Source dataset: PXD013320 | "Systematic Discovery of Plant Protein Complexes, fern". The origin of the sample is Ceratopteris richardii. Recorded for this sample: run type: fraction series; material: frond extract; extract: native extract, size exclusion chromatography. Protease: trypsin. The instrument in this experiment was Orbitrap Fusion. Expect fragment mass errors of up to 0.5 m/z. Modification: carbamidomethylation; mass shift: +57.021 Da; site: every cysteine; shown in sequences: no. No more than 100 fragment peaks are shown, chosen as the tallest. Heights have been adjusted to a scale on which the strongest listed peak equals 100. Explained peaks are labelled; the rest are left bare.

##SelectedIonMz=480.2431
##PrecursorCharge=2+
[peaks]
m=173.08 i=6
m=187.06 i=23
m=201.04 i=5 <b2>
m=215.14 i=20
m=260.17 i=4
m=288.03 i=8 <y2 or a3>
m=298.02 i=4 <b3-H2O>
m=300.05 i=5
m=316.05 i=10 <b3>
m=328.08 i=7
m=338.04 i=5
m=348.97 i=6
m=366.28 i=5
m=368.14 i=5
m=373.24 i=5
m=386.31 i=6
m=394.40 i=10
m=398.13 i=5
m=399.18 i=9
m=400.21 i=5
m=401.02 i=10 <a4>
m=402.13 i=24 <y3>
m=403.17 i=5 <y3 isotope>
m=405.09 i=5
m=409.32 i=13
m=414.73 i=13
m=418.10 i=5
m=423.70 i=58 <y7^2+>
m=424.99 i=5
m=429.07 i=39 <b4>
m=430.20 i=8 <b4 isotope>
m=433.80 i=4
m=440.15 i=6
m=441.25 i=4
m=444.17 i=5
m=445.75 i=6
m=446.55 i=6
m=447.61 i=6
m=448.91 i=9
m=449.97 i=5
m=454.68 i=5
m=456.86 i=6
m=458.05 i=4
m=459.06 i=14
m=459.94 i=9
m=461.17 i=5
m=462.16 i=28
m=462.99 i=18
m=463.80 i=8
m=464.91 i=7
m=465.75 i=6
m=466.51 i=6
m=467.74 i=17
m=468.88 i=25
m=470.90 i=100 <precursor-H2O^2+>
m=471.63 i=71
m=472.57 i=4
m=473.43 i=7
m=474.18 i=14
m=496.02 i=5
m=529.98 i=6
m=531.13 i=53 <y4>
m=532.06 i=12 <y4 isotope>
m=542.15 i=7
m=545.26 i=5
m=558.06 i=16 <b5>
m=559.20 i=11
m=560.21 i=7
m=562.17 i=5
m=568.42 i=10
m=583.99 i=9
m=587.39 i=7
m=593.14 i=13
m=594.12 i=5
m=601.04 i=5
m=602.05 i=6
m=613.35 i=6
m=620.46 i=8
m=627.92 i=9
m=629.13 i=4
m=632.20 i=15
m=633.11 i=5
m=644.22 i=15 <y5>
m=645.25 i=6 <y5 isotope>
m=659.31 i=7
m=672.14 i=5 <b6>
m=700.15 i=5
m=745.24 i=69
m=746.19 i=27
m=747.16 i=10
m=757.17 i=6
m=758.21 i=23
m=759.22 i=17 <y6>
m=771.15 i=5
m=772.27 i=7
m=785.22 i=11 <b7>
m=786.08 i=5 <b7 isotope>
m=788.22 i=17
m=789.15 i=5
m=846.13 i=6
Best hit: (ac)-ASDLENLR
Posterior probability: 99%
Modifications: acetylation on the N-terminus | Chemical formula: C39H66N12O16 | Theoretical neutral mass: 958.4720 Da | Mass error: -0.3 ppm | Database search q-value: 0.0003 | Stretches of unproven order: none